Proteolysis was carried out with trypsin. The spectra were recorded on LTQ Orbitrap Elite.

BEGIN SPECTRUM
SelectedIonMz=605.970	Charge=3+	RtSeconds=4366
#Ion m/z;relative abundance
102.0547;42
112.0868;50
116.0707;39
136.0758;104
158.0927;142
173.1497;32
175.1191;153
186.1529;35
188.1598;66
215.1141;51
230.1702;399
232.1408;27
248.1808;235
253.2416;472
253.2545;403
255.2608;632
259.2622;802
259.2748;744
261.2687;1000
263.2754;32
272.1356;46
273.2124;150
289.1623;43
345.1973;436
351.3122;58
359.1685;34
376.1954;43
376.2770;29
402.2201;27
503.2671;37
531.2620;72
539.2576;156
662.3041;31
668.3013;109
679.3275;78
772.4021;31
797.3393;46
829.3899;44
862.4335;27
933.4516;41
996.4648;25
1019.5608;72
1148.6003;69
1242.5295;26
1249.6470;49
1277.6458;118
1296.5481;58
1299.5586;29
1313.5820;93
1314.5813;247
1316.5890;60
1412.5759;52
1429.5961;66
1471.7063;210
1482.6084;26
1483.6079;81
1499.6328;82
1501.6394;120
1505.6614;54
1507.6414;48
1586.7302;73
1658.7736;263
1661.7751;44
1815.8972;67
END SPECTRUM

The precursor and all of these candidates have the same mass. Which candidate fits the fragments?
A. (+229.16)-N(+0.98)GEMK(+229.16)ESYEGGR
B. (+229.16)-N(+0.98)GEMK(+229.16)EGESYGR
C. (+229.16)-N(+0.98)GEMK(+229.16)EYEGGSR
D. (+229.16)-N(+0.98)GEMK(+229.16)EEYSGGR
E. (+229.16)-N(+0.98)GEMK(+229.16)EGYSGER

Final answer: D, (+229.16)-N(+0.98)GEMK(+229.16)EEYSGGR. b and y ions that find a matching peak: 12 for A, 11 for B, 11 for C, 15 for D and 10 for E.

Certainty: 99%
Ion assignments:
imm E: 102.05
imm R-NH3: 112.09
imm Y: 136.08
y1-NH3: 158.09
y1: 175.12
y2-NH3: 215.11
intact tag: 230.17
y2: 232.14
y3-NH3: 272.14
y3: 289.16
b1: 345.20
y4-NH3: 359.17
y4: 376.20
b2: 402.22
a3: 503.27
b3: 531.26
y5: 539.26
b4: 662.30
y6: 668.30
y7: 797.34
b5: 1019.56
b6: 1148.60
a7: 1249.65
b7: 1277.65
y11: 1471.71
parent: 1815.90